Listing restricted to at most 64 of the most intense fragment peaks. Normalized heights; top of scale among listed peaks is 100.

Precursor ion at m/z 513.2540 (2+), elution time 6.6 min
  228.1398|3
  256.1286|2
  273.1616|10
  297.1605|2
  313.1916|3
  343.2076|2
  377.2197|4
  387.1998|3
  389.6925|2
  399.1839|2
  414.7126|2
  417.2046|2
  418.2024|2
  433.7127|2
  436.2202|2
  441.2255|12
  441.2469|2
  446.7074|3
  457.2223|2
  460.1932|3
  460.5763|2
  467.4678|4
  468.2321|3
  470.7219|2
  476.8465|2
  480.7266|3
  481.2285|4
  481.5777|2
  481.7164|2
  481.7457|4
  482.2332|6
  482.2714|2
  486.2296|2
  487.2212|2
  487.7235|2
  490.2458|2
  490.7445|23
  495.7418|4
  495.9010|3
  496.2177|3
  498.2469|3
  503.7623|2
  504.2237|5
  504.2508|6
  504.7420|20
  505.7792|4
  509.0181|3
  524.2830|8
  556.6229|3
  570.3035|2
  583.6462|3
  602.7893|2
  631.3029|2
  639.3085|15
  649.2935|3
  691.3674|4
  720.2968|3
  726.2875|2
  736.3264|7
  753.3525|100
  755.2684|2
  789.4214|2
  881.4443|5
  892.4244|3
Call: (cam)-SKNDFTTR, 0.75
Observed mass: 1024.493 Da
Explained peaks: y6 at 753.3525; precursor-NH3^2 at 504.7420; y5 at 639.3085; y7^2 at 441.2255; y4 at 524.2830; y6-NH3 at 736.3264; precursor-H2O^2 at 504.2508; y7 at 881.4443; y3 at 377.2197; b5 at 649.2935; b3 at 387.1998; b2-NH3 at 256.1286

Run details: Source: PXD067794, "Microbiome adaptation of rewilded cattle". Species: Bos taurus. Protein cleavage by trypsin. MS/MS acquired on timsTOF Pro.